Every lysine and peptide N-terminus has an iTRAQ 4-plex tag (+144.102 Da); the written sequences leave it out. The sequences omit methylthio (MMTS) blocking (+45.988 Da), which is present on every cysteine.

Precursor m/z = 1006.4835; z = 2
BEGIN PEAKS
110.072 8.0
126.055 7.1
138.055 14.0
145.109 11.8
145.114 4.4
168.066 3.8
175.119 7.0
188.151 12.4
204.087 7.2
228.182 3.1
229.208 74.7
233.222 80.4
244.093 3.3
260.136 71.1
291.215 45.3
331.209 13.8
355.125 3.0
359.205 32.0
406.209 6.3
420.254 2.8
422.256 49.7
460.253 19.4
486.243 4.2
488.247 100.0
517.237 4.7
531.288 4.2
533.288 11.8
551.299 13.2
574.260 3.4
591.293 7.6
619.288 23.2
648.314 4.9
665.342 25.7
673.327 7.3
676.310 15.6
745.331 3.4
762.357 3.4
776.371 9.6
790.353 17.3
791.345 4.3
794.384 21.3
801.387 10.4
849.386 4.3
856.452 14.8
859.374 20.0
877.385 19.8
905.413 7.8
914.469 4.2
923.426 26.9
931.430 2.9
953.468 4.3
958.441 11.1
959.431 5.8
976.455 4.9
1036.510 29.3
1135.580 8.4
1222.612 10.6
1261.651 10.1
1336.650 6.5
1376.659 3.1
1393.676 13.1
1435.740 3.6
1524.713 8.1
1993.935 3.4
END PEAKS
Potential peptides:
* DVEMGNSVIEENEMK [0.99]
Modifications: only the fixed ones
Elemental formula: C77[13C]6H138N20[15N]2O31S2
Theoretical neutral mass: 2010.9482 Da
Explained intensity: 68%
Bond coverage: 14 of 14
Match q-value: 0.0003
From protein: Excitatory amino acid transporter 1 (Slc1a3, P56564)
Protein's organism: Mus musculus
Neutral mass: 2010.952 Da
Residues whose order the peaks leave open: none
Fragment ions: y1 291.22, y2 422.26, y3 551.30, y4 665.34, y5 794.38, y6 923.43, y7 1036.51, y8 1135.58, y9 1222.61, y10 1336.65, y11 1393.68, y12 1524.71, b1 260.14, b2 359.21, b3 488.25, b4 619.29, b5 676.31, b6 790.35, b7 877.39, b8 976.46, y3-18 533.29, y4-17 648.31, y5-18 776.37, y6-18 905.41, y11-17 1376.66, b7-18 859.37, b8-18 958.44, b8-17 959.43, a2 331.21, a3 460.25, a4 591.29, a6 762.36, a7 849.39, EN internal 244.09, whole tag 145.11

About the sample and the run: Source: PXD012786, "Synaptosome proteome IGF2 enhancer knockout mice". The origin of the sample is Mus musculus. Conditions of this sample: strain: 129S1 background; material: striatal synaptosomes; itraq channels: wild type and Igf2 enhancer knockout striatum pools. The enzyme used for digestion was trypsin. MS instrument: Q Exactive.